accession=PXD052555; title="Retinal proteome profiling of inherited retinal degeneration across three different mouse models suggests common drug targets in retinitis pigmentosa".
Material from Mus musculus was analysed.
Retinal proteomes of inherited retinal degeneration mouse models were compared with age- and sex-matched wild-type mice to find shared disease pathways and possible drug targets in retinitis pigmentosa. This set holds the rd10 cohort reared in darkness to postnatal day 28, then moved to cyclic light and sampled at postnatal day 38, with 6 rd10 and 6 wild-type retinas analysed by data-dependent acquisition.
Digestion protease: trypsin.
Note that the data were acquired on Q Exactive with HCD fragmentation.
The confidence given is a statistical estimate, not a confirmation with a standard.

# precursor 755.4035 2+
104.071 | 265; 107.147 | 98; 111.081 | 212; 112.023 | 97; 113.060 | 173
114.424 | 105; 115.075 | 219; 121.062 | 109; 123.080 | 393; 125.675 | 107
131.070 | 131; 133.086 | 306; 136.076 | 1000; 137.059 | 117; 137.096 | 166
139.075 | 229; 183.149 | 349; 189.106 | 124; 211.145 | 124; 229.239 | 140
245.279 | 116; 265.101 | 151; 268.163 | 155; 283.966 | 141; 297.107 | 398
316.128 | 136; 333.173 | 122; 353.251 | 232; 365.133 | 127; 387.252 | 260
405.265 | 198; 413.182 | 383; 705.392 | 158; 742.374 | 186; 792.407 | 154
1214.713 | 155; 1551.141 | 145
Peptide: LGPIPFFSLLQYD
P(correct): 60%
Close rivals: other, 40%
What each peak is:
136.076,immonium Y
268.163,b(3)
297.107,y(2)